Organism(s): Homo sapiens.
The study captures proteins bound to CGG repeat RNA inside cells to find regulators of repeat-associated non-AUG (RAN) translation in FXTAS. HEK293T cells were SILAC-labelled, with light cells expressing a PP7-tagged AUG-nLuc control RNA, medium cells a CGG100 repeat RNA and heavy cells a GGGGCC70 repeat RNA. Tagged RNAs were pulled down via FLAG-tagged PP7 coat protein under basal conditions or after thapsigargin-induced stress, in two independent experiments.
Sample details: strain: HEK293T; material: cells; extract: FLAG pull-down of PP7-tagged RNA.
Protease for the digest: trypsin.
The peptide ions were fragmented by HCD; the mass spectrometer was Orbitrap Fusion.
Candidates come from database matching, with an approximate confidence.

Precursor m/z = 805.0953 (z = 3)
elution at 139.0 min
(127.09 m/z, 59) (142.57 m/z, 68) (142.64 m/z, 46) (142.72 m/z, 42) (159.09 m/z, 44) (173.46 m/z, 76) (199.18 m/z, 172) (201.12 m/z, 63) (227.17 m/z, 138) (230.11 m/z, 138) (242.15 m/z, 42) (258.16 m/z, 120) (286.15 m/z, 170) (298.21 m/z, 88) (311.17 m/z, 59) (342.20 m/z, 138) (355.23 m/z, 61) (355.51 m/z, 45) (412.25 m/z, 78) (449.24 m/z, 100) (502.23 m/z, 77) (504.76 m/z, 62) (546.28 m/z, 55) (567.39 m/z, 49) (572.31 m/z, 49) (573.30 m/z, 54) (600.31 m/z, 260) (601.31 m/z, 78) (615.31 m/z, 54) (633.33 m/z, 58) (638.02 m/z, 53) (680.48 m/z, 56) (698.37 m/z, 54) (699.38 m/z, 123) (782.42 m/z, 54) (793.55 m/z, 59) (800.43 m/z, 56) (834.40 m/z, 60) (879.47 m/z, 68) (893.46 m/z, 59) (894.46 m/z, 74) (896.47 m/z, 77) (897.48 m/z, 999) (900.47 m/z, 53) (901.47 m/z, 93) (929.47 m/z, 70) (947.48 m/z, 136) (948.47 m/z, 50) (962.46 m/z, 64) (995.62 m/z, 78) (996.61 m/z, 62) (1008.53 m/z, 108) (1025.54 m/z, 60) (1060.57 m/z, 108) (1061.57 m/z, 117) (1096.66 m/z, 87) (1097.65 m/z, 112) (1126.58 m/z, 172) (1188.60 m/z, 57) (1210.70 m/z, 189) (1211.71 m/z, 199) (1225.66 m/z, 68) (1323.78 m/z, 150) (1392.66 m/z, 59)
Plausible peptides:
  LLDFGSLSNLQVTQPTVGMNFK(+4) 0.99
Modifications: a SILAC label on K22
Chemical formula: C108H169[2H]4N27O33S
Mass error: -0.8 ppm
Cleavages seen: 15 of 21
Taxon: Homo sapiens
Neutral mass: 2412.264 Da
Residues the ladder does not order: F4-G5, L7-N9, G18-M19, F21-K22
Peak identities:
a2: 199.18
internal SL: 201.12
b2: 227.17
internal TQ: 230.11
internal LQ: 242.15
y2: 298.21
b3: 342.20
y3: 412.25
y8(2+): 449.24
y9-NH3(2+): 504.76
b5: 546.28
y5: 600.31
b6-H2O: 615.31
b6: 633.33
y6: 699.38
y7-H2O: 782.42
y7: 800.43
y8-H2O: 879.47
y8: 897.48
b9-H2O: 929.47
b9: 947.48
y9-NH3: 1008.53
y9: 1025.54
b10: 1060.57
b10 iso1: 1061.57
y10: 1126.58
y11: 1225.66